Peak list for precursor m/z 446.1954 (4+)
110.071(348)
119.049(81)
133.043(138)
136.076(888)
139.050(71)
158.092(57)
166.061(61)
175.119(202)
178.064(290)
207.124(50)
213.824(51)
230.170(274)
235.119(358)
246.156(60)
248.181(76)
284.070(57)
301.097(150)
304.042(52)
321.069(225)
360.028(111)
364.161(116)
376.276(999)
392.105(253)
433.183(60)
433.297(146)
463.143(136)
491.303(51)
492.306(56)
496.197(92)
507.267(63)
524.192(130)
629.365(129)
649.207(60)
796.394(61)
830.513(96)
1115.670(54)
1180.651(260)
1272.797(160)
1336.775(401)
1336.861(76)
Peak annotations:
  376.276 y1
  136.076 imm(Y)
  235.119 internal PH
  110.071 imm(H)
  230.170 intact tag
  392.105 b3
  321.069 b2
  133.043 a1
  463.143 b4
  524.192 internal PHEC[Carbamidomethyl]
  364.161 internal PHE
  649.207 b6
  207.124 internal PH-CO
Suggested sequence: C[Carbamidomethyl]C[Carbamidomethyl]AAADPHEC[Carbamidomethyl]YAK[TMT6plex] (moderate)
Observed mass: 1780.752 Da

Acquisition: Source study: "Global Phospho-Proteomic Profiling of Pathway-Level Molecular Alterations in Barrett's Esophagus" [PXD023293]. The material is from Homo sapiens. Sample details: material: esophageal biopsy; multiplexed: Barrett's esophagus, paired adjacent normal and non-Barrett's control biopsies. The peptides come from proteins digested with trypsin. Analysis was carried out on Q Exactive HF-X. Processing: isotope clusters collapsed and converted to charge 1; other peaks left as measured.